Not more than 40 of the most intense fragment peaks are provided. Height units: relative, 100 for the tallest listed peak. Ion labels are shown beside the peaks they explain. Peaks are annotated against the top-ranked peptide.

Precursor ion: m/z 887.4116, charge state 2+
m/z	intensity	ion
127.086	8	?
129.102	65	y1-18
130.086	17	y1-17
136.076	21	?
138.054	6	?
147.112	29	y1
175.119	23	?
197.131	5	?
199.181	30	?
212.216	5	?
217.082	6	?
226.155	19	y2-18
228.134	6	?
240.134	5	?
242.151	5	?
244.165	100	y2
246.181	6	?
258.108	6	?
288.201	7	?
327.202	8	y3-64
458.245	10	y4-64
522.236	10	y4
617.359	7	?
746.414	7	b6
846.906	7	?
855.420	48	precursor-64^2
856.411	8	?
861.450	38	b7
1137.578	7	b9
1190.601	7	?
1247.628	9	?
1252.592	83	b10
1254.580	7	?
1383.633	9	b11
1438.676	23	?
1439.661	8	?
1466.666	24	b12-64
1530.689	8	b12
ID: RVFITEDFEDMM(ox)PK, 0.80 or RVFITEDFEDM(ox)MPK, 0.20
From protein: Histidine kinase/HSP90-like ATPase domain-containing protein (DPMN_005153, A0A9D4MS56)
Protein positions: 416-429

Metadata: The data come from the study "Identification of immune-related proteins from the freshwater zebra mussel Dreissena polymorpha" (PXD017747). Sample organism: Dreissena polymorpha. Enzyme: trypsin. MS/MS acquired on Q Exactive HF.